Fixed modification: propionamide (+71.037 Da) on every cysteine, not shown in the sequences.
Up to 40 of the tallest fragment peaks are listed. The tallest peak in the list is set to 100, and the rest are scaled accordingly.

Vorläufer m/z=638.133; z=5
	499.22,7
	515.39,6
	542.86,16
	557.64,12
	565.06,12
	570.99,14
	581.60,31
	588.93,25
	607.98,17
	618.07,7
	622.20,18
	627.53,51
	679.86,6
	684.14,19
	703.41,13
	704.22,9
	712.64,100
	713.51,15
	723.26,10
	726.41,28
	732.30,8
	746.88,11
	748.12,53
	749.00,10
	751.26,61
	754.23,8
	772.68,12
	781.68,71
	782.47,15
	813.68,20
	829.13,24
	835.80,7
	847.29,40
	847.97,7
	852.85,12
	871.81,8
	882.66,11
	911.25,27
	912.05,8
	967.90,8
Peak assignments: 712.64: y13²⁺, 781.68: b14²⁺, 748.12: y14²⁺, 627.53: y11²⁺, 847.29: b15²⁺, 911.25: b17²⁺, 588.93: b16³⁺, 813.68: y15²⁺, 684.14: y12²⁺, 542.86: y15³⁺, 570.99: y10²⁺, 703.41: y6, 882.66: b16²⁺, 499.22: y14³⁺
Match: GEVWHIEATKPITVMAGLINHGEASEQIR
Conf.: highly likely
Theoretical neutral mass: 3185.6292 Da
Backbone bonds with an ion: 7 of 28
Residues whose order the peaks leave open: G1-V14, N20-E23, A24-R29

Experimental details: Sample details: run type: fraction series; organism: Methanosaeta and Candidatus Velamenicoccus archaeovorus (enrichment culture); material: cells; medium: methanogenic medium with limonene as carbon source; extract: 10 000 S pellet (10kS cells); fraction: gel slice 02. Proteolysis: trypsin. Spectra from LTQ Orbitrap Velos, fragmentation method CID. Fragments were measured at unit resolution, so match them within 0.5 m/z.